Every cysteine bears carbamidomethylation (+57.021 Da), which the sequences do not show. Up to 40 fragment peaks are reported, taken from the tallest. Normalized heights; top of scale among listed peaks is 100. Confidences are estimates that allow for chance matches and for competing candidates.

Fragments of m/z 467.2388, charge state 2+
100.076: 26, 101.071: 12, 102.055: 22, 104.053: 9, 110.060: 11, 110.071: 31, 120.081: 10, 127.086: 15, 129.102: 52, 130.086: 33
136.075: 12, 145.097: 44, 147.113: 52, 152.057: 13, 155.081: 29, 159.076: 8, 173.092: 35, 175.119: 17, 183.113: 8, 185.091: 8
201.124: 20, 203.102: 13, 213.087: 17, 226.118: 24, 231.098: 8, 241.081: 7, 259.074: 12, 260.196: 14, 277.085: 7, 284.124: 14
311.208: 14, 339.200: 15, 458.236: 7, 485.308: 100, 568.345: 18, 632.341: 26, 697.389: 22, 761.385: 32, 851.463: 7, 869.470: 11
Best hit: ATEM[+15.9949]PGAIK, 0.99
Modifications: oxidation on M4
Elemental formula: C39H68N10O14S
Error: -0.7 ppm
Explained intensity: 72%
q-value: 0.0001
Protein match: Titin isoform X1 (ttn.2, A0AC58GHF7)
Precursor neutral mass: 932.463 Da
Residues whose order the peaks leave open: A1-T2, P5-A7
Peak assignments: 102.055: imm E, 104.053: imm M, 129.102: y1-H2O, 130.086: y1-NH3, 145.097: a2, 147.113: y1, 155.081: b2-H2O, 173.092: b2, 203.102: internal TE-CO, 213.087: internal TE-H2O, 226.118: internal PGA, 231.098: internal TE, 259.074: internal EM[+15.9949]-H2O, 260.196: y2, 277.085: internal EM[+15.9949], 284.124: b3-H2O, 339.200: internal PGAI, 458.236: parent-H2O++, 485.308: y5, 568.345: y6-CH4SO, 632.341: y6, 697.389: y7-CH4SO, 761.385: y7

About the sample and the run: Organism: Danio rerio. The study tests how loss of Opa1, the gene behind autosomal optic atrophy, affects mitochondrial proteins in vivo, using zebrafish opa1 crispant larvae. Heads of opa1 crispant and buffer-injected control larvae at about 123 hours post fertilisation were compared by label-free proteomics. The sample: material: larval heads. Protease used: trypsin. What were the spectra measured on? Q Exactive. These are deconvoluted peaks, so an ion of higher charge, the precursor included, can appear at its 1+ m/z.